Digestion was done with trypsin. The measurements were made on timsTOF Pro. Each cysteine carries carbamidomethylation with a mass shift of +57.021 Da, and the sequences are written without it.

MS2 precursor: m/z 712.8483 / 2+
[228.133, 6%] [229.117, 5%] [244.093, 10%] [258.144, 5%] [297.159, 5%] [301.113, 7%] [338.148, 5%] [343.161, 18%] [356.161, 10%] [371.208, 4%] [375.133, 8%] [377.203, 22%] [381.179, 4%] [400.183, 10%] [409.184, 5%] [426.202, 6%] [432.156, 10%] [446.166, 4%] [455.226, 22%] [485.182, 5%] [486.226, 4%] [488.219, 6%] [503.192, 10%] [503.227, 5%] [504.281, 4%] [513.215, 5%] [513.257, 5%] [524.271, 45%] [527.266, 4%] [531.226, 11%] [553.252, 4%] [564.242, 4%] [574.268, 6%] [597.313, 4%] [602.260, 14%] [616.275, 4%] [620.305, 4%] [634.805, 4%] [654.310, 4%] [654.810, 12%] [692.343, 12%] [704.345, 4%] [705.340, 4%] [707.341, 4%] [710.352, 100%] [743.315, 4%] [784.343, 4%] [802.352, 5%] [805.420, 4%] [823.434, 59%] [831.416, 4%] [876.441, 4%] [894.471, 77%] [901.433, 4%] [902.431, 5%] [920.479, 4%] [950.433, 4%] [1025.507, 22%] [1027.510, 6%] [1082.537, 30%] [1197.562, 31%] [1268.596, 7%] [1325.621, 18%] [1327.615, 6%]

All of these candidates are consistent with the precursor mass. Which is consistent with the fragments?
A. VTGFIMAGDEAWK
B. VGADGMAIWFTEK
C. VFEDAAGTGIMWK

B = VGADGMAIWFTEK.

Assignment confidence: very strong
Explained peaks:
b3: 228.133
int. GAD: 244.093
y2-H2O: 258.144
int. GADG: 301.113
b4: 343.161
int. AIW: 371.208
int. ADGM: 375.133
y3: 377.203
b5: 400.183
a6: 503.227
b6-H2O: 513.215
y8^2+: 513.257
y4: 524.271
b6: 531.226
int. WFTE: 564.242
a7: 574.268
b7: 602.260
y11^2+: 634.805
y12-H2O^2+: 654.310
y5-H2O: 692.343
y5: 710.352
y6-H2O: 805.420
y6: 823.434
y7: 894.471
b9: 901.433
y8: 1025.507
y9: 1082.537
y10: 1197.562
y11: 1268.596
y12: 1325.621